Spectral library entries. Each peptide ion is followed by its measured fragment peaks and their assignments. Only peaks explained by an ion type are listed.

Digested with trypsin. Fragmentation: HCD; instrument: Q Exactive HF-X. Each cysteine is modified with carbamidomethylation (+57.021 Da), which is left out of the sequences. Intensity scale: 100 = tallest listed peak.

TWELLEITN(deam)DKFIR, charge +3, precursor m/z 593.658
<120.08, 10> = imm. F
<159.09, 13> = imm. W
<175.12, 12> = y1
<197.13, 6> = internal IT-H2O
<199.18, 100> = internal LL-CO
<215.14, 37> = internal IT
<225.13, 8> = internal EL-H2O
<227.18, 56> = internal LL
<243.14, 57> = internal EL
<260.14, 95> = a2
<288.14, 66> = b2
<316.13, 8> = internal WE
<338.21, 11> = internal ELL-H2O
<339.71, 7> = y5++
<356.22, 37> = internal ELL
<397.22, 5> = y6++
<417.18, 17> = b3
<435.28, 8> = y3
<447.74, 12> = y7++
<457.27, 6> = internal LEIT
<485.27, 17> = internal ELLE
<504.29, 10> = y8++
<559.80, 8> = y9-H2O++
<563.38, 19> = y4
<568.81, 14> = y9++
<625.35, 28> = y10++
<678.40, 24> = y5
<681.90, 16> = y11++
<737.41, 12> = y12-H2O++
<737.92, 12> = y12-H2O++ M+1
<746.42, 30> = y12++
<793.43, 32> = y6
<894.48, 54> = y7
<1007.56, 27> = y8
<1136.60, 20> = y9
<1249.70, 5> = y10
How sure: firm, 99%

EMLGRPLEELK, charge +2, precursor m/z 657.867
<102.06, 21> = a1
<129.10, 71> = y1-H2O
<130.09, 46> = y1-NH3
<147.11, 100> = y1
<233.10, 37> = a2
<242.19, 10> = y2-H2O
<243.08, 5> = b2-H2O
<260.20, 85> = y2
<261.09, 27> = b2
<371.23, 16> = y3-H2O
<389.25, 13> = y3
<471.29, 5> = y8++
<518.29, 7> = y4
<527.83, 13> = y9++
<569.29, 8> = b5-H2O
<587.31, 17> = b5
<593.35, 21> = y10++
<648.86, 65> = parent-H2O++
<728.43, 16> = y6
<797.45, 7> = b7
<908.48, 11> = b8-H2O
<924.53, 7> = y8-NH3
<926.49, 29> = b8
<941.55, 18> = y8
<1027.54, 14> = a9
<1037.51, 19> = b9-H2O
<1054.64, 21> = y9
<1055.53, 97> = b9
<1140.62, 14> = a10
<1150.62, 6> = b10-H2O
<1168.62, 43> = b10
How sure: firm, 99%

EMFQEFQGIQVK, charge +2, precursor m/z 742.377
<101.07, 13> = imm. Q
<102.06, 13> = a1
<104.05, 33> = imm. M
<120.08, 100> = imm. F
<129.10, 24> = y1-H2O
<130.09, 18> = y1-NH3
<147.11, 41> = y1
<233.10, 49> = a2
<246.18, 14> = y2
<261.09, 36> = b2
<299.18, 24> = internal QGI
<374.24, 22> = y3
<390.15, 12> = b3-H2O
<405.18, 14> = internal FQE
<487.33, 11> = y4
<544.35, 36> = y5
<672.42, 17> = y6
<819.48, 44> = y7
<948.53, 41> = y8
<1059.56, 13> = y9-NH3
<1076.59, 16> = y9
<1223.65, 14> = y10
How sure: firm, 99%